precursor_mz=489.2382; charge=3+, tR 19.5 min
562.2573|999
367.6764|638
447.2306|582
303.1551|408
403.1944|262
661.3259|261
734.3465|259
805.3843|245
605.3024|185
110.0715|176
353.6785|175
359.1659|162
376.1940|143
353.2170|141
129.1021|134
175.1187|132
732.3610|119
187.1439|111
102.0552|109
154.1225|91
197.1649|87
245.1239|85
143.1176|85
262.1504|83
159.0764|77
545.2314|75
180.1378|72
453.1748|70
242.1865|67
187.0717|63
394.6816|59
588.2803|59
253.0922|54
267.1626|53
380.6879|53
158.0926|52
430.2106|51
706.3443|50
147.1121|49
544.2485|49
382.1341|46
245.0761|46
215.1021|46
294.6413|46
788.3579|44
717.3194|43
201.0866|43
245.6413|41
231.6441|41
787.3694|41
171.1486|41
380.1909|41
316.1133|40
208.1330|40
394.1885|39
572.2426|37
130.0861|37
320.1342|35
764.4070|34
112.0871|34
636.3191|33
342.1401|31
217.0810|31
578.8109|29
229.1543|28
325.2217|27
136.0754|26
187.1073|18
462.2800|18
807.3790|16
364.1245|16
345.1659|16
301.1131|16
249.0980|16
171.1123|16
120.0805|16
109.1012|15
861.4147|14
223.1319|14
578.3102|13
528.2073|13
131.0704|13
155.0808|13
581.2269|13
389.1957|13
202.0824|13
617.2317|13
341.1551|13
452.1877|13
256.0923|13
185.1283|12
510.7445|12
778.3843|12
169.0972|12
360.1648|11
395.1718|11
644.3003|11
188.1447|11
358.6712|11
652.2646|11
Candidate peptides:
1. VSRLM[Oxidation]EEDPAFR (75%)
Neutral mass: 1464.693 Da
Peaks accounted for:
ion	m/z
imm(E)	102.0552
imm(R-NH3)	112.0871
imm(F)	120.0805
y1-NH3	158.0926
b2-H2O	169.0972
y1	175.1187
b2	187.1073
internal ED-CO	217.0810
internal ED	245.0761
y4(2+)	245.6413
y5-NH3(2+)	294.6413
y5(2+)	303.1551
y6-H2O(2+)	358.6712
y6-NH3(2+)	359.1659
y6(2+)	367.6764
y3-NH3	376.1940
y9(2+)	562.2573
y5-NH3	588.2803
y5	605.3024
y6-NH3	717.3194
y6	734.3465
b7	861.4147

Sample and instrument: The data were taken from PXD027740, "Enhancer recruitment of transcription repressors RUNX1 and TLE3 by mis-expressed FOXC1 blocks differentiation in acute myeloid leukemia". organism=Homo sapiens. Digestion protease: trypsin. Acquisition: HCD on Q Exactive.